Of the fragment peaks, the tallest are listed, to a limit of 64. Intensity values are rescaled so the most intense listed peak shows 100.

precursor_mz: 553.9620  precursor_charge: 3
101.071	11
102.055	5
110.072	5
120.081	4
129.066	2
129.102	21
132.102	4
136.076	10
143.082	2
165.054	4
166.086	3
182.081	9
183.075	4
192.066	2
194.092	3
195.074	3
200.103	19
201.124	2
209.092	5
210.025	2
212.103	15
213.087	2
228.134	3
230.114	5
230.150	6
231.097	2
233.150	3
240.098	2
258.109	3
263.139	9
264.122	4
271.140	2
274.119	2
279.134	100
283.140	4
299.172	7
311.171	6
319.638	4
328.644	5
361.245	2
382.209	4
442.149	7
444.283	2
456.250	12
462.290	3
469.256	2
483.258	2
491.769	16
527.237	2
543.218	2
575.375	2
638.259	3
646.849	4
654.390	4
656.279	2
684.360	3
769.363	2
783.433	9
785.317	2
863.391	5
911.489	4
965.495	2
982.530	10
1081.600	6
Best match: AQVKQVEQAVQTAPY
Probability: 0.99
Modifications: none
Chemical formula: C73H118N20O24
Calculated monoisotopic mass: 1658.8628 Da
Bond coverage: 9 of 14
From protein: Protein bassoon (BSN, Q9UPA5)
Species: Homo sapiens
Observed mass: 1658.864 Da
Order taken from the database: A1-Q2, K4-V6, Q11-A13
Fragment annotation: 279.134 = y2 | 200.103 = b2 | 491.769 = b9^2 | 212.103 = int(QT-18) | 456.250 = b8^2 | 101.071 = immonium Q | 982.530 = b9 | 136.076 = immonium Y | 783.433 = b7 | 182.081 = y1 | 299.172 = b3 | 1081.600 = b10 | 102.055 = immonium E | 230.114 = int(QT) | 646.849 = b12-18^2 | 183.075 = b2-17 | 654.390 = b6 | 911.489 = b8 | 258.109 = int(EQ) | 228.134 = int(QV) | 965.495 = b9-17 | 483.258 = b9-17^2 | 240.098 = int(EQ-18)

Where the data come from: Sample origin: Homo sapiens. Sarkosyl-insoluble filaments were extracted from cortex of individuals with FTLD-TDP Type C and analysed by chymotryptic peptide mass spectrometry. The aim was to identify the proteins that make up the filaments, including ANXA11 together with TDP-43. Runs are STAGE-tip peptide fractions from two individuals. Proteins were subjected to digestion with chymotrypsin. Tandem mass spectra were obtained on Q Exactive Plus by means of HCD fragmentation.